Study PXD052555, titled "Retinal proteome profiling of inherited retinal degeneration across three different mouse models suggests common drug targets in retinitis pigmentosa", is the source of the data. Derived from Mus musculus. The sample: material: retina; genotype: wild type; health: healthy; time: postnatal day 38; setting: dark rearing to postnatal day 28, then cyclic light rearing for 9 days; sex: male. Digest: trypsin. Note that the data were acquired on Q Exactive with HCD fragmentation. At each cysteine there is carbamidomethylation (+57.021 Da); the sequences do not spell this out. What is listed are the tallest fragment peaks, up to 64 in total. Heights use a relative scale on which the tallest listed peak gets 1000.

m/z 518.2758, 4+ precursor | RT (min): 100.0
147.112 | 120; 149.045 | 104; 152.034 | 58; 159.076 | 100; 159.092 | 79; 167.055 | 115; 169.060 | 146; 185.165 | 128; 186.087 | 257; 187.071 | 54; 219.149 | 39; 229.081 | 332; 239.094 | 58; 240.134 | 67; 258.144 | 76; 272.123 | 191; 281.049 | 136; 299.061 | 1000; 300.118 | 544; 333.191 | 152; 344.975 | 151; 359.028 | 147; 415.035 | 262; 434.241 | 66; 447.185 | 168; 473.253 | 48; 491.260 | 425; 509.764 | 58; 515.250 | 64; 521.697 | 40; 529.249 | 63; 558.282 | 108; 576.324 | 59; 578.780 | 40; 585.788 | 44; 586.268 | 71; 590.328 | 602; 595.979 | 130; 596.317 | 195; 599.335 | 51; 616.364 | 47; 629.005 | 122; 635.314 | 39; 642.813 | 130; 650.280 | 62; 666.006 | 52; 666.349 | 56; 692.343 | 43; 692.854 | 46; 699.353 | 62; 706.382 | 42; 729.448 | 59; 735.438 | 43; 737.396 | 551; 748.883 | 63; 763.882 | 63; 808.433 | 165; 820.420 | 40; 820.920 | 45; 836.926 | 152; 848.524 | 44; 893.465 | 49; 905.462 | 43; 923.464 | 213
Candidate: GQVLFDRVCEHLNLLEK, probability 90%
Elemental formula: C91H148N26O27S
Calculated mass: 2069.0728 Da
Mass error: +0.6 ppm
Bonds covered: 6 of 16
Observed mass: 2069.074 Da
Residues whose order the peaks leave open: G1-Q2, F5-H11, N13-E16
Interpreted peaks: y1+ +K at 147.112 | y5+ at 616.364 | y6+ +L at 729.448 | y13++ at 836.926 | y13+++ at 558.282 | y14++ +L at 893.465 | y14+++ at 595.979 | y15+++ +V at 629.005 | b2+ +GQ at 186.087 | y2-H2O+ at 258.144 | y5-NH3+ at 599.335 | b2-NH3+ at 169.060 | y14+++ iso1 at 596.317